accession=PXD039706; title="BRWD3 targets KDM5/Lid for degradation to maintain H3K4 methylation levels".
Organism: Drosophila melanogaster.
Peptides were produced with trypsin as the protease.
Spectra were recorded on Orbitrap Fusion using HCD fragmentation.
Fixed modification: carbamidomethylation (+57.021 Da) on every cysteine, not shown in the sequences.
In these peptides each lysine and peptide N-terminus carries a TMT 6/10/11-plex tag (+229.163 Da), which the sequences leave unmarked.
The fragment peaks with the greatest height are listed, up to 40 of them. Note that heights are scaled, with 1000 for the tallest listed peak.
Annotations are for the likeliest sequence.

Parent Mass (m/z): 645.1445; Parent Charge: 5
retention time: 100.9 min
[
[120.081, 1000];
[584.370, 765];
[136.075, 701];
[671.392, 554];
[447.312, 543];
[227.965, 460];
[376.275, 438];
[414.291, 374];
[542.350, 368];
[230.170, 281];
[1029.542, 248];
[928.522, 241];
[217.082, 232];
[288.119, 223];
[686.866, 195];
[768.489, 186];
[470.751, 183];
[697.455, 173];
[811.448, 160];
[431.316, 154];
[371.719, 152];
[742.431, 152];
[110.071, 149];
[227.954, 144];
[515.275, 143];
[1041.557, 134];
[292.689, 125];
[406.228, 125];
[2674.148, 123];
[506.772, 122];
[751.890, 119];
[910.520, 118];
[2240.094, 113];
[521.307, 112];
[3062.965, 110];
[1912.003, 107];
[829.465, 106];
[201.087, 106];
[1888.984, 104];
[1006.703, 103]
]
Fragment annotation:
y(1) +K: 376.275
y(2) +A: 447.312
y(3) +H: 584.370
y(3)^2+: 292.689
y(4) +I: 697.455
y(5) +A: 768.489
y(6) +C: 928.522
y(7)^2+ +L: 521.307
b(2) +AL: 414.291
b(3) +Q: 542.350
b(4) +E: 671.392
b(5) +A: 742.431
b(6) +S: 829.465
b(8) +EA: 1029.542
b(6)-18: 811.448
EA internal: 201.087
SE internal: 217.082
EAS internal: 288.119
imm(H): 110.071
imm(F): 120.081
imm(Y): 136.075
tag ion: 230.170
Match: ALQEASEAYLVGLFEDTNLCAIHAK, probability 0.99
Measured neutral mass: 3220.686 Da; Peptide ends: one end was not made by the enzyme